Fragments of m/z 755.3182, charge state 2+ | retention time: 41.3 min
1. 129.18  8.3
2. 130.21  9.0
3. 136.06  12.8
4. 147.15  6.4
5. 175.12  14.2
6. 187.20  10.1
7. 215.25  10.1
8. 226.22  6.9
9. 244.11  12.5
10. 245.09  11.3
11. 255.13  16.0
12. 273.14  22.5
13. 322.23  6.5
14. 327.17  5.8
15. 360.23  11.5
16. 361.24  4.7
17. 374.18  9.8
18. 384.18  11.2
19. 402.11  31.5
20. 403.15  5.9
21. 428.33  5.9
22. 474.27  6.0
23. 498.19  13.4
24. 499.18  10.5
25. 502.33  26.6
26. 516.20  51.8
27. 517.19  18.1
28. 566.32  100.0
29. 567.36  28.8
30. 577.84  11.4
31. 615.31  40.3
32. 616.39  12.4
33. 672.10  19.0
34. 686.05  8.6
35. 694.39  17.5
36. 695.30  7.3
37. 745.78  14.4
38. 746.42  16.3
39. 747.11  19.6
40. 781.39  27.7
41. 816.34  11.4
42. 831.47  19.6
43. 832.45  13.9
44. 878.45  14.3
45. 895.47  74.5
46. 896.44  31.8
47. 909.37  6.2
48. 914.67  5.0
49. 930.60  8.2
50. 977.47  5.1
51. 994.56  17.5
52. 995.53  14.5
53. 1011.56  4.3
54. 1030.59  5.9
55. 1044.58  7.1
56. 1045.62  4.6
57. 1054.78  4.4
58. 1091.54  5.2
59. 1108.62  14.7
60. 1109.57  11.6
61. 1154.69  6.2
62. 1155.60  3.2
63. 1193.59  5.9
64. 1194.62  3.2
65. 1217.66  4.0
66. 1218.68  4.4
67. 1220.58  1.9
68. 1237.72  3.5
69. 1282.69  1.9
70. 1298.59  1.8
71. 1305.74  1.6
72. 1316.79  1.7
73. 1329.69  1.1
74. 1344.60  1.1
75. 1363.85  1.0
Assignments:
mz,ion
175.12,y_1
322.23,y_2
566.32,y_4
694.39,y_5
781.39,y_6
895.47,y_7
994.56,y_8
1108.62,y_9
1237.72,y_10
273.14,b_2
402.11,b_3
516.20,b_4
615.31,b_5
816.34,b_7
878.45,y_7-NH3
977.47,y_8-NH3
1091.54,y_9-NH3
1220.58,y_10-NH3
255.13,b_2-H2O
384.18,b_3-H2O
498.19,b_4-H2O
130.21,a_1
374.18,a_3
746.42,parent-H2O(2+)
403.15,b_3 13C
517.19,b_4 13C
567.36,y_4 13C
616.39,b_5 13C
695.30,y_5 13C
896.44,y_7 13C
1109.57,y_9 13C
Sequence: (+42.01)-DDENVNSQPFM(+15.99)R
Confidence in the match: 0.80
Next best: something else (confidence 0.20)

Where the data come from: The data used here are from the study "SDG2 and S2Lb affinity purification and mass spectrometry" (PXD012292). The sample under study is from Arabidopsis thaliana. The sample: material: seedlings; time: 10 days old. The proteins were cleaved with trypsin. Tandem mass spectra were obtained on Orbitrap Fusion. Fragment masses are of low resolution, good to about 0.5 m/z.